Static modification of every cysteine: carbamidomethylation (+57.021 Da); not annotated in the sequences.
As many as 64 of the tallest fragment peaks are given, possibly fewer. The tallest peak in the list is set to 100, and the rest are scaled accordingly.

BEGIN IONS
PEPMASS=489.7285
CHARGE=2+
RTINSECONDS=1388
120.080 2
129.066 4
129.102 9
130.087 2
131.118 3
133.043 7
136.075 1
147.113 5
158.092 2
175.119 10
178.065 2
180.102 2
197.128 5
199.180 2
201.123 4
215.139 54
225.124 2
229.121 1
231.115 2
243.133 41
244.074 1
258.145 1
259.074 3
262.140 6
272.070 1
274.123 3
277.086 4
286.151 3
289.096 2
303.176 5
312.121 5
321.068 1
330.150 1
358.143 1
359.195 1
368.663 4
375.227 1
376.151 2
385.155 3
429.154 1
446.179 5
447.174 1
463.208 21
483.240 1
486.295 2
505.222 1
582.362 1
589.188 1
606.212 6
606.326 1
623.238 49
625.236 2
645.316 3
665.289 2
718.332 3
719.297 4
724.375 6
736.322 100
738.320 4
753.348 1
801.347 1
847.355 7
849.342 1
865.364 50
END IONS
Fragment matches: 175.12 [y1], 303.18 [y2], 463.21 [y3], 623.24 [y4], 312.12 [y4^2+], 736.32 [y5], 368.66 [y5^2+], 865.36 [y6], 243.13 [b2], 158.09 [y1-17], 286.15 [y2-17], 446.18 [y3-17], 606.21 [y4-17], 719.30 [y5-17], 847.36 [y6-18], 225.12 [b2-18], 215.14 [a2], 274.12 [internal-LC], 289.10 [internal-CQ], 321.07 [internal-CC], 133.04 [imm C(cam)]
First choice: IELCCQR, 99%
Modified residues: only the fixed ones; Molecular formula: C38H67N13O13S2; Calculated monoisotopic mass: 977.4423 Da; Error: +0.2 ppm; Backbone bonds with an ion: 6 of 6; From protein: Propionyl CoA carboxylase beta subunit (lpg1827, Q5ZUH1); Location: 360-366; Taxon: Legionella pneumophila; Neutral mass: 977.442 Da; Specificity: one end was not made by the enzyme

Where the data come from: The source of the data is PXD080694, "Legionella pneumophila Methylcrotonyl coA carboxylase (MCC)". Species listed for the study: Legionella pneumophila subsp. pneumophila and Legionella pneumophila subsp. pneumophila str. Philadelphia 1. The sample: strain: Philadelphia 1 (ATCC 33152); extract: StrepXT affinity purification, SDS-PAGE gel band. Cleavage enzyme: trypsin. Tandem mass spectra were obtained on Orbitrap Exploris 240.